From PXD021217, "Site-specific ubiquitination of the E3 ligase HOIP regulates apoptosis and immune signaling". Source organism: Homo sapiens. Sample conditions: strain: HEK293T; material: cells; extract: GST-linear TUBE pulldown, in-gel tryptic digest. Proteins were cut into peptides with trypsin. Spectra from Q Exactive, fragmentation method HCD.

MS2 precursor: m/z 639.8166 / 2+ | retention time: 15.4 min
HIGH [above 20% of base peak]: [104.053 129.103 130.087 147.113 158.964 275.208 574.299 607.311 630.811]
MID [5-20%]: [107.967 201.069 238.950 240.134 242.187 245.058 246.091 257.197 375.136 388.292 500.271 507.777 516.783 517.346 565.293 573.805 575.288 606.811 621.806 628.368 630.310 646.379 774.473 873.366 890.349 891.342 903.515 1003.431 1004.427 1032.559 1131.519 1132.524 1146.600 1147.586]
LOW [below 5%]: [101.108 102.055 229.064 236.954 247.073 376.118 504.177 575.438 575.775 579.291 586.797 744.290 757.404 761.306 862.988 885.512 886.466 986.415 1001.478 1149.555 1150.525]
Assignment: MN(+0.98)EEKEELKK
Estimated confidence: almost certain, 98%
Alternatives: none in contention
Formula: C53H91N13O21S
Theoretical neutral mass: 1277.6173 Da
Precursor error: +1.0 ppm
Explained intensity: 65%
Bond coverage: 8 of 9
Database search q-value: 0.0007
Taxon: Homo sapiens
Precursor neutral mass: 1277.619 Da
Residues the ladder does not order: none
Annotated peaks: 101.108 immonium K, 102.055 immonium E, 104.053 immonium M, 129.103 y1-18, 130.087 y1-17, 147.113 y1, 229.064 b2-18, 242.187 int. LK, 247.073 b2, 257.197 y2-18, 275.208 y2, 376.118 b3, 388.292 y3, 500.271 int. KEEL, 507.777 y8-18^2+, 516.783 y8^2+, 565.293 y9-18^2+, 574.299 y9^2+, 628.368 y5-18, 630.811 prec-18^2+, 646.379 y5, 744.290 b6-18, 774.473 y6, 885.512 y7-18, 891.342 b7, 903.515 y7, 986.415 b8-18, 1004.427 b8, 1032.559 y8, 1132.524 b9, 1147.586 y9